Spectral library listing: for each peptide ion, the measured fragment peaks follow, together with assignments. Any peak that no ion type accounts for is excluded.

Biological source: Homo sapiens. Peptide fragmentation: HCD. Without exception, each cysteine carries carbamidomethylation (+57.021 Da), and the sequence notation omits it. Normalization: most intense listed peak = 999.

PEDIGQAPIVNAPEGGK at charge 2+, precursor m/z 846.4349
- 129.103 (51) <y1-H2O>
- 199.108 (184) <a2>
- 227.103 (382) <b2>
- 261.156 (77) <y3>
- 342.130 (999) <b3>
- 487.252 (722) <y5>
- 558.286 (161) <y6>
- 672.335 (339) <y7>
- 771.405 (149) <y8>
- 981.541 (808) <y10>
- 1052.573 (342) <y11>
Probability: 0.99